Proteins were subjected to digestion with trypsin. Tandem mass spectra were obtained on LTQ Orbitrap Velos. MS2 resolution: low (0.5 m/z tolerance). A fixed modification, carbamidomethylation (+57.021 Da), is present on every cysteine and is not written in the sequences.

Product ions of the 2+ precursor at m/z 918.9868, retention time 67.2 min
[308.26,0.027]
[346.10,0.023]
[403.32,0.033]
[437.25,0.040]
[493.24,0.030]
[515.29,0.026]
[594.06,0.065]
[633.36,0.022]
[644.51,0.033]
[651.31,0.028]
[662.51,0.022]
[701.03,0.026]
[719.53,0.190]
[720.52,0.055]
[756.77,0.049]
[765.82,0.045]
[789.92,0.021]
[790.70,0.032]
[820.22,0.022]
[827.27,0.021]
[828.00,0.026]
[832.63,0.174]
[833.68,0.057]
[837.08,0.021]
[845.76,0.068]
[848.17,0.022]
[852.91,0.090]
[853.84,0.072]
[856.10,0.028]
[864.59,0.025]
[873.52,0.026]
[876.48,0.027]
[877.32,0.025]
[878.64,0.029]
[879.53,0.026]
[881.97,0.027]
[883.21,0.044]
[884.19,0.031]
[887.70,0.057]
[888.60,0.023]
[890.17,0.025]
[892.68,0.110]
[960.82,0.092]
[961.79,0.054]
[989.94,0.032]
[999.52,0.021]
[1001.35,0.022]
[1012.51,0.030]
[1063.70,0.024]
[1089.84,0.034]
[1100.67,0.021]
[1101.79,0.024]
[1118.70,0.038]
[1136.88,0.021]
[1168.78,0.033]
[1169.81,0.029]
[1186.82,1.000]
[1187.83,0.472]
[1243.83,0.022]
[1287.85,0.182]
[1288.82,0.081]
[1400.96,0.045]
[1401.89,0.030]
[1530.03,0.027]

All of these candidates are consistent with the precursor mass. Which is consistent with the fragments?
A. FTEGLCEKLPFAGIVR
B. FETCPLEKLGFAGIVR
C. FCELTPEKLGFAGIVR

Answer: C

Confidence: high, 99%
Interpreted peaks:
308.26 → b2
437.25 → b3
594.06 → y11(2+)
633.36 → b5-18
651.31 → b5
662.51 → y6
701.03 → y13(2+)
719.53 → y7
832.63 → y8
833.68 → y8 iso1
845.76 → y15(2+)
960.82 → y9
961.79 → y9 iso1
1089.84 → y10
1100.67 → b9-18
1118.70 → b9
1168.78 → y11-18
1186.82 → y11
1187.83 → y11 iso1
1287.85 → y12
1288.82 → y12 iso1
1400.96 → y13
1401.89 → y13 iso1
1530.03 → y14